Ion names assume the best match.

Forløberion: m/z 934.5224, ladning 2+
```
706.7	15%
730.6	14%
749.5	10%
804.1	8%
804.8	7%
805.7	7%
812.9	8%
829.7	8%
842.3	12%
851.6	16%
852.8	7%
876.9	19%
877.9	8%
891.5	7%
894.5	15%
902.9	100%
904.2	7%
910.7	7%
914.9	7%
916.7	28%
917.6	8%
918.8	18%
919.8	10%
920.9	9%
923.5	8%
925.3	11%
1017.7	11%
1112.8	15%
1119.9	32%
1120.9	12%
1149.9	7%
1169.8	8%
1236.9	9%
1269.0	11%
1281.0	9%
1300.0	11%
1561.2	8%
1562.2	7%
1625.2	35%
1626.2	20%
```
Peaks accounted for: 1119.9: y10, 730.6: y14^2, 749.5: b7, 1300.0: b12, 1625.2: b15, 829.7: b8-NH3, 804.1: y15^2 or b15-H2O^2, 1120.9: y10 13C, 1626.2: b15 13C
Best hit: NM(+15.99)FGPSVPKPIDILVPK
Confidence: near certain
Other contenders: none
Calculated mass: 1867.0277 Da
Intensity explained: 26%
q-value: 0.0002
Residues whose order the peaks leave open: N1-F3, G4-V7, P8-D12, I13-V15, P16-K17

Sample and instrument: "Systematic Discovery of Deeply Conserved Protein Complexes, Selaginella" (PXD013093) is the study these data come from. This sample is of Selaginella moellendorffii origin. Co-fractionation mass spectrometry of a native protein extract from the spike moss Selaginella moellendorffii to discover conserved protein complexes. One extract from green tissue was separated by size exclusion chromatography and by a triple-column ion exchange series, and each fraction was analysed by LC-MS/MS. Recorded for this sample: run type: fraction series; material: green tissue; extract: native protein extract, size exclusion chromatography; fraction: SEC fraction 05. Digest: trypsin. The measurements were made on Orbitrap Fusion Lumos. Fragments were measured at unit resolution, so match them within 0.5 m/z.